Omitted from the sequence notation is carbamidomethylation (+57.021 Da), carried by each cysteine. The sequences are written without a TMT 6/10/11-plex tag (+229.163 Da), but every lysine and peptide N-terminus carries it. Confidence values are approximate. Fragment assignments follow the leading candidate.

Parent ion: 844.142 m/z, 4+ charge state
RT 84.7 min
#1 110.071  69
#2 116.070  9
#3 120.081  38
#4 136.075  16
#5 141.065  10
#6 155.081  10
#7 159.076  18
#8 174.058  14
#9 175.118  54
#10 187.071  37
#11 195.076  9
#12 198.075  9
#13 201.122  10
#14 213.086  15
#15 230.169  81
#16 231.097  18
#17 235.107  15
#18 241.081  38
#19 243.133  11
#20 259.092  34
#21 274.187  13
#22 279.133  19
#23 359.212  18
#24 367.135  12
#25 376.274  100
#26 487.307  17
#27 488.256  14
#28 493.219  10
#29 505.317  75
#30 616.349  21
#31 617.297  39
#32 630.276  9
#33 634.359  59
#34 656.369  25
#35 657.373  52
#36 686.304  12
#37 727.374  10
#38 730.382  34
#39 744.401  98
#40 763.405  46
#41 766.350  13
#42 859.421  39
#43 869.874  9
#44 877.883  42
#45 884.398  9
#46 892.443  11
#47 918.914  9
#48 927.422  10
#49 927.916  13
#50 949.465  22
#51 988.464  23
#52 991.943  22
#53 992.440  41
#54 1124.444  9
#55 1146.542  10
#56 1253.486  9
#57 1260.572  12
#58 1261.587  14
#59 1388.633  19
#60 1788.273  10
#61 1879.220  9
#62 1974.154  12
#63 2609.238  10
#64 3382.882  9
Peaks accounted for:
* 376.274 = y1
* 230.169 = cleaved tag
* 505.317 = y2
* 110.071 = imm(H)
* 634.359 = y3
* 763.405 = y4
* 877.883 = b13(2+)
* 992.440 = b15(2+)+i
* 859.421 = b5
* 617.297 = b3
* 241.081 = internal-EE-H2O
* 187.071 = internal-GE
* 730.382 = b4
* 259.092 = internal-EE
* 988.464 = b6
* 991.943 = b15(2+)
* 949.465 = y6
* 616.349 = y3-H2O
* 1388.633 = b10
* 159.076 = internal-TG
* 231.097 = internal-ET
* 359.212 = b1
* 487.307 = y2-H2O
* 213.086 = internal-ET-H2O
* 488.256 = b2
* 927.916 = b14(2+)+i
* 367.135 = internal-HND
* 1260.572 = b9
* 892.443 = y5
* 243.133 = internal-EL
* 1146.542 = b8
* 141.065 = internal-TG-H2O
* 927.422 = b14(2+)
* 918.914 = b14-NH3(2+)
Assignment: EEELEETGNQHNDVEIEEAGEEEEK (near certain, 99%)
Intensity explained: 66%; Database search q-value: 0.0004; From protein: Pinin (PNN, Q9H307); Species: Homo sapiens; Neutral mass: 3372.539 Da; Stretches of unproven order: T7-G8, H11-D13, I16-A19

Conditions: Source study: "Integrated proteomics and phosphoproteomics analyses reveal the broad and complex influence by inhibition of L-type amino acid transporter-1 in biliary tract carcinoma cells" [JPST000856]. The sample originates from Homo sapiens. Sample details: strain: KKU-100; material: biliary tract cancer cells; extract: whole proteome. Proteins were digested with trypsin. These spectra were measured on Q Exactive.